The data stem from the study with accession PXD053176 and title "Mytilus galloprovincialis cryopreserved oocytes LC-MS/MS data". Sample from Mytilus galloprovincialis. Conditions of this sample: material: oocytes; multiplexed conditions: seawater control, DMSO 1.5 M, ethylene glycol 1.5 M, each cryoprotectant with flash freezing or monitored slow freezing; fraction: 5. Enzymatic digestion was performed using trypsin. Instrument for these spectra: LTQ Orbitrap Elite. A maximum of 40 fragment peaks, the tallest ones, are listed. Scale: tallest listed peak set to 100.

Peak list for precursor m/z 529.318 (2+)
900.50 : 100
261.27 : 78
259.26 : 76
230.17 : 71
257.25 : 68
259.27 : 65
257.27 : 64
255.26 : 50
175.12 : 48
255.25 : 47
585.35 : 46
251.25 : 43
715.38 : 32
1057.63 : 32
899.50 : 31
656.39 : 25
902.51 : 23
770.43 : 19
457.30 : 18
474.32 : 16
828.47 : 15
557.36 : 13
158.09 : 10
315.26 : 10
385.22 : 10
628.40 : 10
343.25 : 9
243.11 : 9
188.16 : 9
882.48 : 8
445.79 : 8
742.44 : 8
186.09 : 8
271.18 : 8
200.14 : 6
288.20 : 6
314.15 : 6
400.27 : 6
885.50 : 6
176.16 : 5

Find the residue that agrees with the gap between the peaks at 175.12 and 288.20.
The separation is 113.08, consistent with leucine or isoleucine (L/I) at residue mass 113.08.

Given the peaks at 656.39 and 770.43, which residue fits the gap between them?
Between the peaks lies a gap of 114.04, matching asparagine (N), for which the residue mass is 114.04.

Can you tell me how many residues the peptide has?
8 residues in total.

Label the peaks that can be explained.
y1 at 175.12; y2 at 288.20; y7 at 715.38; b1 at 343.25; b2 at 400.27; b3 at 457.30; b4 at 585.35; b5 at 656.39; b6 at 770.43; y1-NH3 at 158.09; y2-NH3 at 271.18; y3-NH3 at 385.22; a1 at 315.26; a4 at 557.36; a5 at 628.40; a6 at 742.44; prec at 1057.63; internal GGQ at 243.11; internal QAN at 314.15; tag ion at 230.17

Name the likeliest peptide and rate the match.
{"(tmt)-LGGQANLR": "99%"}

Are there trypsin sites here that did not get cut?
Missed cleavages: none.

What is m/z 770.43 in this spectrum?
m/z 770.43 is identified as b6, representing the first 6 residues (LGGQAN), charge 1+.

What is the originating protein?
Ribose-5-phosphate isomerase (MGAL_10B033314, A0A8B6FAZ7), residues 187 to 194.

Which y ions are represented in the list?
y1, y2 and y7.